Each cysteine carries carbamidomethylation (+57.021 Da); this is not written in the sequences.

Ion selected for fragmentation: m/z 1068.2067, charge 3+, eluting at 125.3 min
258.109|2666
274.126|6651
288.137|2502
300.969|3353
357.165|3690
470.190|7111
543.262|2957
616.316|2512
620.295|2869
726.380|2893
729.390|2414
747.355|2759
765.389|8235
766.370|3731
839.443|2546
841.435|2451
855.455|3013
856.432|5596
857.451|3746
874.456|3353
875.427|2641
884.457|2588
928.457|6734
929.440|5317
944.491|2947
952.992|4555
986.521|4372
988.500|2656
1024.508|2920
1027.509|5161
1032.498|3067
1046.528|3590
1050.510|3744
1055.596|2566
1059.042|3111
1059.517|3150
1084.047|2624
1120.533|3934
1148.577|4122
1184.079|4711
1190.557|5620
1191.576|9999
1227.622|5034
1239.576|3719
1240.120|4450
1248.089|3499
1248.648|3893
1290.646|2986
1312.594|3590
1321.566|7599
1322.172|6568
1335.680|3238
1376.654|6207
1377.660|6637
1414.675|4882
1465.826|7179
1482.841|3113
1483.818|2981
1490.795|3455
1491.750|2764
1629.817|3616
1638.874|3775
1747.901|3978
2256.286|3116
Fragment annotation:
726.38	y6+
986.52	y8+ +FL
1629.82	y14+
1027.51	y18++
1084.05	y19++ +L
1148.58	y20++ +E
1184.08	y21++ +A
1414.68	y24++ +WFQ
274.13	b2+ +IC
875.43	y15-NH3++
357.17	b3-H2O+
Leading candidate: ICTWFQAELTSVHSQAELDFLSHNLQK
Match probability: 90%
Elemental formula: C143H216N38O44S; Theoretical neutral mass: 3201.5553 Da; Matched intensity: 17%; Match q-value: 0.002

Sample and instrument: Sample species: Homo sapiens. Sample conditions: strain: HK-2; material: cells. The proteins underwent trypsin digestion. Acquired on Q Exactive with HCD.